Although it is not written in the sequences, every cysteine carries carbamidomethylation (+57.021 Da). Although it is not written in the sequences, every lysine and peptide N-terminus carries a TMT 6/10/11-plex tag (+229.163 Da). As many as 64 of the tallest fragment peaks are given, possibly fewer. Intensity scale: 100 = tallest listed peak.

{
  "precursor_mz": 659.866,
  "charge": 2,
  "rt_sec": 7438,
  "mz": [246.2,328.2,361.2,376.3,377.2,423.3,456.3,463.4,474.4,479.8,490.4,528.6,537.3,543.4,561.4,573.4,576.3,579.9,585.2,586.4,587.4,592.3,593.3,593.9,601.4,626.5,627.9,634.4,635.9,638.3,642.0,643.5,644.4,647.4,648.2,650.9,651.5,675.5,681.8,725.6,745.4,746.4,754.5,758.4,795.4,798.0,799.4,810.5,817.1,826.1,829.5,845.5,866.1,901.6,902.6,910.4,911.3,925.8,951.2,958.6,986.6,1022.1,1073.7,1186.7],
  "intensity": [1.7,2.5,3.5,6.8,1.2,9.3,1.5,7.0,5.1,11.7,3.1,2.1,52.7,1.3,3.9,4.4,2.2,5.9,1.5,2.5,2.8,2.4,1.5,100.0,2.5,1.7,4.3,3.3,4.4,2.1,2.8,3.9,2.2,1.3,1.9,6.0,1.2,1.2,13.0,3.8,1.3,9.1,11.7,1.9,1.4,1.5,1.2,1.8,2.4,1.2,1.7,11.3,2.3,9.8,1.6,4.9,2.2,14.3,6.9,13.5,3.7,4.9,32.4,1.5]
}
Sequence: M(+15.99)IAGQVLDIN
Posterior probability: 99%
PTMs: oxidation on M1
Monoisotopic mass: 1317.7165 Da
Intensity explained: 22%
Backbone bonds with an ion: 7 of 9
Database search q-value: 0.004
Peptide ends: one end was not made by the enzyme
Order taken from the database: M1-I2, G4-Q5
Fragment assignments: y2 246.2; y3 361.2; y4 474.4; b2 490.4; b3 561.4; y5 573.4; b4-NH3 601.4; p-H2O^2 650.9; b5 746.4; b6 845.5; b7 958.6; b8 1073.7; b9 1186.7

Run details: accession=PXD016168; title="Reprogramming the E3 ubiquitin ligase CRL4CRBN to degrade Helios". The biological material was derived from Homo sapiens. The sample: run type: fraction series; strain: Jurkat; material: cells; health: T-cell acute lymphoblastic leukemia cell line; time: 4 hours; tmt channels: vehicle (DMSO) x3, ALV1 1 µM, ALV2 1 µM; fraction: 15. Proteins were cut into peptides with trypsin. Acquisition: CID on Orbitrap Fusion Lumos. Fragment m/z values are accurate only to about 0.5.